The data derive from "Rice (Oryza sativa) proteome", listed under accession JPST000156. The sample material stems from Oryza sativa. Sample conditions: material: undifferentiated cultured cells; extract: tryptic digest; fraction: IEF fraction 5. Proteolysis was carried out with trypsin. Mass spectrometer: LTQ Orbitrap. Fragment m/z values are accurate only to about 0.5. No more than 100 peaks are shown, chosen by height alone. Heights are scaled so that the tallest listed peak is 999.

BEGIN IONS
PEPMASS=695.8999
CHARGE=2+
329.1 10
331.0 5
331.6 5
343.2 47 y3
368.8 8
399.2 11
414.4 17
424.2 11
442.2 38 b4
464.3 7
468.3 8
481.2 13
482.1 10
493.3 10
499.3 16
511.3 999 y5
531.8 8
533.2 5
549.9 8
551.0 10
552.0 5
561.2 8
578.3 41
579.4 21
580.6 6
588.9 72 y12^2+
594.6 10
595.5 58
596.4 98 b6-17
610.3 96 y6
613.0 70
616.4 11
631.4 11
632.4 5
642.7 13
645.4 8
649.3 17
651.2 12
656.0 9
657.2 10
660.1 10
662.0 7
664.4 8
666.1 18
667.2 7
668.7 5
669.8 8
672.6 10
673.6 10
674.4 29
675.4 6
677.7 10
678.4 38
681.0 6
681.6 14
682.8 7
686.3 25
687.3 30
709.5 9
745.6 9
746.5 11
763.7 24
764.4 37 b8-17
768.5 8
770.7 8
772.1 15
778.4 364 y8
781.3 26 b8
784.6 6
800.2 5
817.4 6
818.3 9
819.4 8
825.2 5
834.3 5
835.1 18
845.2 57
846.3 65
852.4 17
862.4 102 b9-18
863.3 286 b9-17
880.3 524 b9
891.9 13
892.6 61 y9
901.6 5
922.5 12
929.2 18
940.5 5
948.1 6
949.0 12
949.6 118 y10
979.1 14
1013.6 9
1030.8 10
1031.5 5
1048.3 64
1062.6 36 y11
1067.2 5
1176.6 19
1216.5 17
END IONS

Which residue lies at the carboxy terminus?
R = arginine.

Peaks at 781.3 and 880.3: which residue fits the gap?
The gap is 99.0, which matches valine (V), residue mass 99.1.

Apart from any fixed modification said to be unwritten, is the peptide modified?
Nope.

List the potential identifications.
TLNLGNPAVPAPAR, 99%

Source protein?
Zinc finger CCCH domain-containing protein 31 (Os04g0665700, Q7XPK1), residues 74 to 87.

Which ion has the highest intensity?
The signal at m/z 511.3 corresponds to y5, namely the last 5 residues (PAPAR), charge 1+.